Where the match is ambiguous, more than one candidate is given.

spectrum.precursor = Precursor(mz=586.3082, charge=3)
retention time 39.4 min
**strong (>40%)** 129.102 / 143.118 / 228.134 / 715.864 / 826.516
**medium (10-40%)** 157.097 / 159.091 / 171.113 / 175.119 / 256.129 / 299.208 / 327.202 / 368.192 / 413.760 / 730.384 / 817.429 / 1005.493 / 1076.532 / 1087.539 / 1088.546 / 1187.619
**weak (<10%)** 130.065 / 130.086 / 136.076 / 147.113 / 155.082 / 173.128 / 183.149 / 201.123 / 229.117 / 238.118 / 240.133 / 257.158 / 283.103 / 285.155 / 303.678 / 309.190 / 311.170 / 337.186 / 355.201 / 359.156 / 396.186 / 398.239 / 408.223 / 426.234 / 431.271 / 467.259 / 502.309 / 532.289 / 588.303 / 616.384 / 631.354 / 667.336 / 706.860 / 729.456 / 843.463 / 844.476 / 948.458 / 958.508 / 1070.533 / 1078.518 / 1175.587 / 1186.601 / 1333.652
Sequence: AVGVPGTVAGMWEAQKR
Posterior probability: 99%
Calculated monoisotopic mass: 1755.9090 Da | Intensity explained: 66% | Backbone bonds with an ion: 12 of 16 | Residues the ladder does not order: A1-V2, G6-T7, G10-M11, Q15-K16
Fragment matches: int. VG-CO 129.102, a2 143.118, int. PG 155.082, int. VG 157.097, imm. W 159.091, b2 171.113, int. TV-CO 173.128, y1 175.119, int. TV 201.123, b3 228.134, int. PGT-H2O 238.118, int. PGT 256.129, a4 299.208, b4-H2O 309.190, int. GVPG 311.170, b4 327.202, int. PGTVA 426.234, y3 431.271, y4 502.309, y10 2+ 588.303, y5 631.354, y12 2+ 667.336, y13-H2O 2+ 706.860, y13 2+ 715.864, y6 817.429, y8 1005.493, y9 1076.532, y10 1175.587

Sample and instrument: Sampled organism(s): Burkholderia sp. H5.7(2011). Sample conditions: strain: SRS-46; genome: SAMN08567954; material: cells; treatment: uranyl nitrate; dose: 1000 µM uranium; time: 1 day; medium: 4 M medium with 0.04% yeast extract. Protease: trypsin. The mass spectrometer used for acquisition was Q Exactive.